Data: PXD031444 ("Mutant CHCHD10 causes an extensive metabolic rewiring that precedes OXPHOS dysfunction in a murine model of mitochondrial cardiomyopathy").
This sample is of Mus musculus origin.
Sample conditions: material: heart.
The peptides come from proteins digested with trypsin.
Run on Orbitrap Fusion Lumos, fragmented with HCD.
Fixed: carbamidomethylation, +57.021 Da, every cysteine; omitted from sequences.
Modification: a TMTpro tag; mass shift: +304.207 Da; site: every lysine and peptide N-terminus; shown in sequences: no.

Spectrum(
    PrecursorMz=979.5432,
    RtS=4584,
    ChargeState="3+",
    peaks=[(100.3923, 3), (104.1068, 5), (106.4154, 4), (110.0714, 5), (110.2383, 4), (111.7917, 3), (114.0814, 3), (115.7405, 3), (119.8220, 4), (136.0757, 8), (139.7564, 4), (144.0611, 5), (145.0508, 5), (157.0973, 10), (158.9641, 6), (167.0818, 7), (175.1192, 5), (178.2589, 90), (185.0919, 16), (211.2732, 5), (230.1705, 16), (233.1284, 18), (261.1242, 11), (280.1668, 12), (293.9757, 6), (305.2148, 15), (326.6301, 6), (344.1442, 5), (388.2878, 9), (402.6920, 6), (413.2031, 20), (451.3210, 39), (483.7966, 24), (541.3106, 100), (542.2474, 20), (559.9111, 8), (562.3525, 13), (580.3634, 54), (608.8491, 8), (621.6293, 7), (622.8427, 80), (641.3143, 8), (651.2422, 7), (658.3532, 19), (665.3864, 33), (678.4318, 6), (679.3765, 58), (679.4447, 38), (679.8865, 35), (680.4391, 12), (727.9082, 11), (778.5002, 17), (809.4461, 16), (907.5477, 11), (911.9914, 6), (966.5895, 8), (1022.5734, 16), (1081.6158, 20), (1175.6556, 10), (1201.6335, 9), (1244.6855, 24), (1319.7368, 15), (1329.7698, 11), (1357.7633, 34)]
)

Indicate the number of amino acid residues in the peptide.
17 residues.

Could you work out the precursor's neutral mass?
Taking the proton mass 1.00728 off the m/z and then multiplying by 3 gives 2935.608 Da.

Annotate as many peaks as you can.
- 451.3210: y1 +K
- 580.3634: y2 +E
- 778.5002: y4 +VV
- 907.5477: y5 +E
- 1022.5734: y6 +D
- 1319.7368: y9 +PSI
- 966.5895: b3 +NKD
- 483.7966: b3^2
- 1081.6158: b4 +D
- 541.3106: b4^2
- 1244.6855: b5 +Y
- 622.8427: b5^2
- 1357.7633: b6 +I
- 679.3765: b6^2
- 727.9082: b7^2 +P
- 809.4461: b8^2 +Y
- 562.3525: y2-H2O
- 1329.7698: a6
- 157.0973: int PS-CO
- 167.0818: int PS-H2O
- 185.0919: int PS
- 233.1284: int PY-CO
- 261.1242: int PY
- 344.1442: int DEV
- 413.2031: int PSID
- 542.2474: int PSIDE
- 641.3143: int PSIDEV
- 136.0757: immonium Y
- 305.2148: tag ion

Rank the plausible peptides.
{"NKDDYIPYPSIDEVVEK": 0.99}

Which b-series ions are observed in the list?
b3, b4, b5, b6, b7 and b8.

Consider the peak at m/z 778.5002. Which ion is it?
The signal at m/z 778.5002 corresponds to y4, namely the last 4 residues (VVEK), charge 1+.

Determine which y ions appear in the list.
y1, y2, y4, y5, y6 and y9.